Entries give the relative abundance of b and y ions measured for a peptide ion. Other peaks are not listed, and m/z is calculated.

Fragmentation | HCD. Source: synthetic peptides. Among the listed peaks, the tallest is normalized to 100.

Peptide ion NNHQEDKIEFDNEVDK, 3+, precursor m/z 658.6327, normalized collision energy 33
147.113 36 y1
229.093 10 b2
262.140 62 y2
361.208 23 y3
366.152 23 b3
369.644 1 b6++
433.691 8 b7++
433.698 8 y7++
490.233 9 b8++
494.211 17 b4
498.219 2 y8++
554.755 9 b9++
554.761 9 y9++
604.294 34 y5
618.809 4 y10++
623.253 20 b5
628.289 3 b10++
676.322 4 y11++
685.802 7 b11++
719.321 34 y6
738.280 45 b6
740.844 3 y12++
742.824 5 b12++
804.873 9 y13++
807.345 7 b13++
856.879 1 b14++
866.375 100 b7
866.389 100 y7
873.402 17 y14++
914.393 4 b15++
930.424 2 y15++
979.459 6 b8
995.432 100 y8
1108.502 34 b9
1108.516 34 y9
1236.611 3 y10
1255.570 1 b10
1351.638 3 y11
1370.597 1 b11
1480.680 2 y12
1484.640 1 b12

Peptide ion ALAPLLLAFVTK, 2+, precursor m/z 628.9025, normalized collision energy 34
147.113 9 y1
185.128 100 b2
248.160 21 y2
256.166 15 b3
347.229 11 y3
353.218 3 b4
466.302 3 b5
494.297 23 y4
501.323 47 y9++
536.842 3 y10++
565.334 35 y5
579.386 5 b6
678.419 55 y6
692.471 1 b7
791.503 91 y7
904.587 42 y8
1001.639 67 y9
1072.677 20 y10

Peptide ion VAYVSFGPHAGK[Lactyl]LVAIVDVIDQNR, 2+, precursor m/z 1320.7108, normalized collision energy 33
171.113 7 b2
175.119 18 y1
289.162 11 y2
334.176 38 b3
417.220 100 y3
433.245 6 b4
520.277 6 b5
532.247 22 y4
645.331 17 y5
667.345 1 b6
700.372 2 b13++
724.366 4 b7
744.400 77 y6
859.427 31 y7
910.505 9 y16++
958.478 63 b9
958.495 63 y8
959.031 16 y17++
987.542 20 y18++
1029.515 30 b10
1061.076 13 y19++
1071.579 26 y9
1086.537 11 b11
1104.592 23 y20++
1142.616 59 y10
1154.126 9 y21++
1235.658 11 y22++
1241.685 41 y11
1271.177 4 y23++
1286.653 21 b12
1354.769 40 y12
1399.737 17 b13
1498.805 12 b14
1554.885 14 y13
1569.842 13 b15
1611.906 75 y14
1682.927 54 b16
1682.944 54 y15
1781.995 3 b17
1820.002 7 y16
1897.022 7 b18
1917.055 11 y17
1974.077 14 y18
1996.090 2 b19

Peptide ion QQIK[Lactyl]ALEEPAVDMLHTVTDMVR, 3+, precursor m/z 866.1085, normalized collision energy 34
175.119 56 y1
257.124 41 b2
370.208 38 b3
405.228 41 y3
479.742 17 y8++
520.255 4 y4
536.284 6 y9++
555.295 61 b9++
570.325 8 b4
621.302 18 y5
641.362 5 b5
659.318 9 y11++
708.852 8 y12++
720.371 32 y6
792.897 95 y14++
821.419 79 y7
857.419 15 y15++
921.940 14 y16++
958.477 100 y8
978.482 15 y17++
1014.000 20 y18++
1071.562 35 y9
1114.058 7 y19++
1170.601 6 y20++
1202.602 31 y10
1317.629 61 y11
1416.697 18 y12
1487.734 8 y13
1584.787 59 y14
1713.830 13 y15

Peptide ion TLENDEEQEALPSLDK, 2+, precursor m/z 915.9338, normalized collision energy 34
147.113 10 y1
215.139 24 b2
262.140 19 y2
344.182 6 b3
375.224 10 y3
462.256 11 y4
559.309 100 y5
672.393 26 y6
743.430 11 y7
872.472 6 y8
1000.531 6 y9
1129.573 5 y10

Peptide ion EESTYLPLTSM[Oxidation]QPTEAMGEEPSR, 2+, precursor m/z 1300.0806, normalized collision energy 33
175.119 17 y1
259.092 19 b2
359.204 59 y3
488.246 16 y4
610.235 14 b5
617.289 11 y5
674.310 55 y6
805.351 17 y7
876.388 44 y8
1203.531 100 y11
1331.590 26 y12
1565.657 12 y14
1876.842 19 y17

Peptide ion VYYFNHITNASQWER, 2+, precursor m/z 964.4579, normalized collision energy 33
175.119 56 y1
263.139 43 b2
426.202 20 b3
621.305 9 y10++
687.314 8 b5
705.331 16 y5
776.369 13 y6
824.373 15 b6
833.392 12 y13++
890.411 18 y7
991.459 100 y8
1104.543 73 y9
1241.602 47 y10
1355.645 30 y11
1502.714 12 y12
1665.777 10 y13

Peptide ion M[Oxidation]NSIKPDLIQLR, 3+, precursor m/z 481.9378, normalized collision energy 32
175.119 52 y1
208.634 5 y3++
262.086 19 b2
288.203 42 y2
321.719 1 y5++
349.118 4 b3
401.692 1 b7++
416.262 90 y3
427.758 20 y7++
491.806 20 y8++
514.776 2 b9++
529.346 53 y4
548.348 3 y9++
591.864 13 y10++
635.347 12 b11++
642.430 32 y5
648.885 18 y11++
687.349 1 b6
757.457 18 y6
802.376 1 b7
854.509 100 y7
915.460 11 b8
982.604 5 y8

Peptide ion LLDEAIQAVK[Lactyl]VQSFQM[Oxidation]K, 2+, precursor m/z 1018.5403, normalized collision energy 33
147.113 19 y1
227.175 47 b2
294.148 45 y2
342.202 48 b3
422.207 24 y3
471.245 21 b4
542.279 100 y8++
542.282 100 b5
569.275 34 y4
655.366 24 b6
656.307 66 y5
783.421 14 y13++
783.425 14 b7
784.366 54 y6
854.462 25 b8
883.434 65 y7
1083.550 78 y8
1182.619 36 y9
1253.656 66 y10
1381.714 53 y11
1494.798 33 y12

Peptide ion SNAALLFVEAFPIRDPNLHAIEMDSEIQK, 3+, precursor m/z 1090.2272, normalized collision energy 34
147.113 38 y1
202.082 47 b2
273.119 100 b3
275.171 13 y2
344.156 72 b4
388.255 11 y3
457.241 36 b5
570.325 20 b6
604.330 32 y5
719.357 13 y6
850.398 15 y7
979.440 15 y8
1053.536 15 y18++
1092.524 15 y9
1162.589 23 y20++
1163.561 32 y10
1227.110 22 y21++
1300.620 18 y11
1350.178 24 y23++
1406.721 14 y24++
1441.213 13 b26++
1624.800 17 y14
1644.874 17 b15

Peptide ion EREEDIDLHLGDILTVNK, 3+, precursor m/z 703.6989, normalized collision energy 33
147.113 31 y1
261.156 42 y2
286.151 2 b2
360.224 11 y3
430.248 5 y8++
444.191 2 b7++
461.272 11 y4
544.236 2 b4
555.319 13 y10++
569.262 33 b9++
574.356 7 y5
611.861 10 y11++
625.804 13 b10++
654.315 5 b11++
659.263 25 b5
687.440 7 y6
711.828 81 b12++
768.370 34 b13++
772.347 3 b6
802.467 4 y7
824.912 17 b14++
859.488 38 y8
875.436 6 b15++
887.374 100 b7
912.473 2 y16++
924.971 2 b16++
972.572 28 y9
1000.458 72 b8
1109.631 4 y10

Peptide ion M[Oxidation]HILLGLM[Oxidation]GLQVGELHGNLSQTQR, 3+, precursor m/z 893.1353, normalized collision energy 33
175.119 40 y1
285.102 100 b2
303.178 6 y2
398.186 85 b3
404.225 15 y3
499.762 12 b9++
511.270 37 b4
520.765 18 y9++
619.316 23 y5
624.354 21 b5
681.375 11 b6
732.400 8 y6
794.459 11 b7
846.443 15 y7
868.956 13 y16++
903.464 91 y8
942.473 14 y17++
998.516 8 b9
1027.526 22 y19++
1040.523 69 y9
1084.068 18 y20++
1140.610 17 y21++
1153.607 29 y10
1197.152 10 y22++
1338.727 11 b12
1339.671 65 y12
1438.740 37 y13
1566.798 17 y14

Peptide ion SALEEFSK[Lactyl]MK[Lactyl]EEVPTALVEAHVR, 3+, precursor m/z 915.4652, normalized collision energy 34
159.076 20 b2
175.119 42 y1
272.160 16 b3
401.203 8 b4
482.283 9 y4
546.812 13 y10++
611.326 11 y5
677.314 8 b6
710.394 20 y6
823.478 9 y7
995.563 11 y9
1092.616 100 y10
1191.684 12 y11

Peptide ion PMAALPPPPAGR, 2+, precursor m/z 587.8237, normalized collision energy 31
175.119 16 y1
229.101 14 b2
232.140 1 y2
297.672 2 y6++
300.138 27 b3
303.178 1 y3
346.198 10 y7++
371.175 48 b4
400.230 2 y4
484.259 13 b5
497.283 6 y5
581.312 2 b6
594.336 11 y6
678.364 1 b7
691.389 100 y7
804.473 9 y8
872.470 1 b9
875.510 4 y9
946.547 9 y10
1000.528 1 b11
1077.587 2 y11